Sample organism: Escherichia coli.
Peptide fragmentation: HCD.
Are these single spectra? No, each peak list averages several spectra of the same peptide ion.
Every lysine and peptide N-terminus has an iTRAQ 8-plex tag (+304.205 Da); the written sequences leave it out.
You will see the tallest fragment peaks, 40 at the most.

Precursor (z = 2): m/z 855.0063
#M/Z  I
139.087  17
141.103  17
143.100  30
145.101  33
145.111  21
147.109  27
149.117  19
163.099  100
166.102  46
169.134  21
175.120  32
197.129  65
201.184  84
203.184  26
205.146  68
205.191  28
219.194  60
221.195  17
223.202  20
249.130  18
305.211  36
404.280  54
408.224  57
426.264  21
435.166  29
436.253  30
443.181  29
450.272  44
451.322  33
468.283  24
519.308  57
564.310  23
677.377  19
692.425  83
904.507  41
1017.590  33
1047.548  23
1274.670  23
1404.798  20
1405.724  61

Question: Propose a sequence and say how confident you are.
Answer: VDGTINLPGSK [99%]

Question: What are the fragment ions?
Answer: y4 692.425; b2 519.308; b1 404.280; b6 904.507; intact tag 305.211; y1 451.322; b7 1017.590; b4 677.377

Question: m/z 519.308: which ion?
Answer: That's b2 at m/z 519.308, in other words the first 2 residues (VD), charge 1+.

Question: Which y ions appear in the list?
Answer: y1 and y4.

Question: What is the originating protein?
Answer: 3-phosphoshikimate 1-carboxyvinyltransferase (aroA, P0A6D3), residues 12 to 22.